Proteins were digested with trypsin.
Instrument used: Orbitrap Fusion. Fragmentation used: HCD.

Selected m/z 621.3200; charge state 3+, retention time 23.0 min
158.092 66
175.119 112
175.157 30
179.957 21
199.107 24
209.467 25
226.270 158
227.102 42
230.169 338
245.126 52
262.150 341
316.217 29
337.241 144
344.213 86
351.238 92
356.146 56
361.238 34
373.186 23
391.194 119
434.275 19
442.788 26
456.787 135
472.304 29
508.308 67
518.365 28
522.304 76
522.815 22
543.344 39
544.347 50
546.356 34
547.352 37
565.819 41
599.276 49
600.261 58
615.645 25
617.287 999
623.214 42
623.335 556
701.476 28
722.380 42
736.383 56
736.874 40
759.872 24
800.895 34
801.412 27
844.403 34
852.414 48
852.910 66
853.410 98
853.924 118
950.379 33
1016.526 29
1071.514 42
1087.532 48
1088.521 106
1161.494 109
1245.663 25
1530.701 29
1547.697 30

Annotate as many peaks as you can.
{"175.119": "y1", "262.150": "y2", "391.194": "y3", "617.287": "y5", "950.379": "y8", "1161.494": "y10", "759.872": "y11 2+", "344.213": "b1", "701.476": "b2", "351.238": "b2 2+", "456.787": "b4 2+", "522.304": "b5 2+", "565.819": "b6 2+", "1245.663": "b7", "623.335": "b7 2+", "736.383": "b9 2+", "800.895": "b10 2+", "158.092": "y1-NH3", "245.126": "y2-NH3", "373.186": "y3-H2O", "599.276": "y5-H2O", "600.261": "y5-NH3", "316.217": "a1", "615.645": "precursor-NH3 3+", "199.107": "internal PE-CO", "227.102": "internal PE", "356.146": "internal PEE", "230.169": "cleaved tag"}

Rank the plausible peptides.
(tmt)-NK(tmt)PNMSDPEESR
Certainty: 99%
Other contenders: none